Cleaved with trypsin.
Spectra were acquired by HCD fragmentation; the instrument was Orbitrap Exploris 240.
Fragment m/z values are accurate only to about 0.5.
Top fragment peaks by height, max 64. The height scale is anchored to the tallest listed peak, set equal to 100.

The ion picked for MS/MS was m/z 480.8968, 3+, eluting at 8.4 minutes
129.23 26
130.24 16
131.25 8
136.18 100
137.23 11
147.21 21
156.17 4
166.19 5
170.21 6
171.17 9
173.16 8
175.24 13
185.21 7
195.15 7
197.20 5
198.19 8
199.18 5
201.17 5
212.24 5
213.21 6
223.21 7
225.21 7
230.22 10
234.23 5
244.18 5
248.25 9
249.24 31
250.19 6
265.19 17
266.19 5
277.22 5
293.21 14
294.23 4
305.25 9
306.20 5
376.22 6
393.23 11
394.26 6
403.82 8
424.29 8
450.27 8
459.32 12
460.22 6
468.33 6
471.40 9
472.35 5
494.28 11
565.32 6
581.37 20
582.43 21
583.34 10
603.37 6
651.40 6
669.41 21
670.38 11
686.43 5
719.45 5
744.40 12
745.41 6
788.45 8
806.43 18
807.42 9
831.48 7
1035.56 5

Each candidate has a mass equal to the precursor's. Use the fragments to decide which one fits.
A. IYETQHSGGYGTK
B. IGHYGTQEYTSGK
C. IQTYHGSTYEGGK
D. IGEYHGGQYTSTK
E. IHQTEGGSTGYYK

A
b and y ion matches: 11 for A, 3 for B, 6 for C, 3 for D and 3 for E.

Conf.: almost certain, 99%
What each peak is:
129.23	y1-H2O
136.18	imm Y
147.21	y1
230.22	y2-H2O
248.25	y2
249.24	a2
277.22	b2
305.25	y3
403.82	y8++
468.33	y4
565.32	y6-NH3
582.43	y6
583.34	y6 isotope
651.40	y7-H2O
669.41	y7
670.38	y7 isotope
788.45	y8-H2O
806.43	y8
807.42	y8 isotope
1035.56	y10